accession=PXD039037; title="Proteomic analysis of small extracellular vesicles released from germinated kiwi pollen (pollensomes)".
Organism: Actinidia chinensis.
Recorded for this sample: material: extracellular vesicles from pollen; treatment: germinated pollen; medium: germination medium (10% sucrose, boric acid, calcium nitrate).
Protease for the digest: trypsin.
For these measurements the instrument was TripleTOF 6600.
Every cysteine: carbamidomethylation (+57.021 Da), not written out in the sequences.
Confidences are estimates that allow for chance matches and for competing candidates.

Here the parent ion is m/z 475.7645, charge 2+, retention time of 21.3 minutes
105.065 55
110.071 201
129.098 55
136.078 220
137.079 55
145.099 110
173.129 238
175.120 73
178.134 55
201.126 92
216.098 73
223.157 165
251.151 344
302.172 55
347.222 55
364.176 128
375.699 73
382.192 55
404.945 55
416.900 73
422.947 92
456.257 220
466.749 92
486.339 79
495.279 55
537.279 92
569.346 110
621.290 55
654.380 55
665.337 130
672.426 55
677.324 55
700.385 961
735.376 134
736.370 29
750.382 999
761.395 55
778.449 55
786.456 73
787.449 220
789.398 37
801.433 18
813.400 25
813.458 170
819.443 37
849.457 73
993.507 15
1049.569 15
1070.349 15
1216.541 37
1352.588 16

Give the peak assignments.
y1 175.12; y4 456.26; y5 569.35; y6 700.39; y7 813.46; b2 251.15; b3 382.19; b4 495.28; b3-H2O 364.18; a2 223.16; immonium H 110.07

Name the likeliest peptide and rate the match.
HIMLPPSR, 99%

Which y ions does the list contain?
y1, y4, y5, y6 and y7.

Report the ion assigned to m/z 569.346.
It is y5 at m/z 569.346: the last 5 residues (LPPSR), charge 1+.

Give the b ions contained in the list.
b2, b3 and b4.

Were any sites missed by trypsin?
No missed cleavages.